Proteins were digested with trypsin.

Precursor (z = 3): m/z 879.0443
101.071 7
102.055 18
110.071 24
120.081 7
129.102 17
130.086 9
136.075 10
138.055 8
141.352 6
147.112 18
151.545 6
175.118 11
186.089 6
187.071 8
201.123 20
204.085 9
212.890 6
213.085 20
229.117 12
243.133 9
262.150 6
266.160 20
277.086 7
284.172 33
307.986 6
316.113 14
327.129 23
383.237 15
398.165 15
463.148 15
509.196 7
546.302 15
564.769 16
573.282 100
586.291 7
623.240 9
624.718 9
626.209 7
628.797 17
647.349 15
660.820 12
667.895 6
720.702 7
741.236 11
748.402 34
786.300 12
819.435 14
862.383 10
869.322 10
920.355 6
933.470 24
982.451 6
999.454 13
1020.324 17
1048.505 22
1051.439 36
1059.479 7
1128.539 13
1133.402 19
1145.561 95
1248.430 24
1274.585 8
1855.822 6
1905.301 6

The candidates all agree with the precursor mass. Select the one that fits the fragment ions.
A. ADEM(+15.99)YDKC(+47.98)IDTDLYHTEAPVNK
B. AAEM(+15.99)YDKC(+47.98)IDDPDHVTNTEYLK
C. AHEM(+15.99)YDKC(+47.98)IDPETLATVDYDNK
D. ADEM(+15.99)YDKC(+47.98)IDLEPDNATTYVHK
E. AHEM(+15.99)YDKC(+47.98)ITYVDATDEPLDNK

Candidate D, ADEM(+15.99)YDKC(+47.98)IDLEPDNATTYVHK. Matched b and y ions: 11 for A, 1 for B, 1 for C, 22 for D and 1 for E.

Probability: 0.90
Ion assignments: 147.11 = y1, 284.17 = y2, 383.24 = y3, 546.30 = y4, 647.35 = y5, 748.40 = y6, 819.44 = y7, 933.47 = y8, 1048.51 = y9, 1145.56 = y10, 573.28 = y10^2+, 1274.59 = y11, 187.07 = b2, 316.11 = b3, 463.15 = b4, 626.21 = b5, 741.24 = b6, 869.32 = b7, 1020.32 = b8, 1133.40 = b9, 1248.43 = b10, 624.72 = b10^2+, 129.10 = y1-18, 130.09 = y1-17, 266.16 = y2-18, 1128.54 = y10-17, 564.77 = y10-17^2+, 628.80 = y11-18^2+, 201.12 = int(ID-28), 213.09 = int(PD), 229.12 = int(ID), 243.13 = int(LE), 277.09 = int(EM(+15.99)), 327.13 = int(PDN), 398.17 = int(PDNA), 102.06 = imm. E, 110.07 = imm. H, 136.08 = imm. Y